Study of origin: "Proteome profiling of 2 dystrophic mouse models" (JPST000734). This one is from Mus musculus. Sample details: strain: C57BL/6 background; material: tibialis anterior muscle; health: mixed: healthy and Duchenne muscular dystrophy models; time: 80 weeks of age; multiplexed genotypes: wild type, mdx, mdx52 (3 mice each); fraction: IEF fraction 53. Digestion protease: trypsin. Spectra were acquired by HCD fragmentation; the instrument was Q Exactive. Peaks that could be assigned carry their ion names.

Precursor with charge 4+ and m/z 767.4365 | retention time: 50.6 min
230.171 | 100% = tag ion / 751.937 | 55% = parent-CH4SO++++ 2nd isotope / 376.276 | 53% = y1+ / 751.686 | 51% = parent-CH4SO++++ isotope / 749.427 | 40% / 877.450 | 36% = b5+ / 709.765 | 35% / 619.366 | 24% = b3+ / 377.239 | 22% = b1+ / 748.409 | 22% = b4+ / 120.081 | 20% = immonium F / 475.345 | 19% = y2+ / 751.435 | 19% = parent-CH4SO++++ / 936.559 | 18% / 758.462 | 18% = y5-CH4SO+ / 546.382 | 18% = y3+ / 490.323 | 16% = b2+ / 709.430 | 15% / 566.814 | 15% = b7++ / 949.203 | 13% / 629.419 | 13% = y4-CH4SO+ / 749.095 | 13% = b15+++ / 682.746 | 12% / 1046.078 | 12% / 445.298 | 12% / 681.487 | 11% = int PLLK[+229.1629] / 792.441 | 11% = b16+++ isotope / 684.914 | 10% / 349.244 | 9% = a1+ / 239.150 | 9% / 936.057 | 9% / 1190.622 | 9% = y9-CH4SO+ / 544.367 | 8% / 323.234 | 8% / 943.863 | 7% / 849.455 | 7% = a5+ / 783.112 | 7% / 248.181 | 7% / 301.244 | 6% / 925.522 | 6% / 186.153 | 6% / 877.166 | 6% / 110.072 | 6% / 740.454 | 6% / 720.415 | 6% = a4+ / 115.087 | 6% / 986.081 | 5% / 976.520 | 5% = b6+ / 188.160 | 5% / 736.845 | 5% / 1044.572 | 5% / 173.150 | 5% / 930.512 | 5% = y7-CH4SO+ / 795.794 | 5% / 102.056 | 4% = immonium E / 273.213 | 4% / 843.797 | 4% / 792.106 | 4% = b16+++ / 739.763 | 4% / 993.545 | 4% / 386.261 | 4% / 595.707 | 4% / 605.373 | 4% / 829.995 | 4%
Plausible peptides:
- [+229.1629]-FLEEEVRPLLK[+229.1629]PYGN[+0.9840]EM[+15.9949]AVK[+229.1629]: 65%
- [+229.1629]-FLEEEVRP[+15.9949]LLK[+229.1629]PYGN[+0.9840]EMAVK[+229.1629]: 10%
- [+229.1629]-FLEEEVRPLLK[+229.1629]P[+15.9949]YGN[+0.9840]EMAVK[+229.1629]: 10%
Positional isomers that this scan does not fully resolve.
Protein: Adenylosuccinate lyase (Adsl, P54822)
Position in protein: 460-479
Species: Mus musculus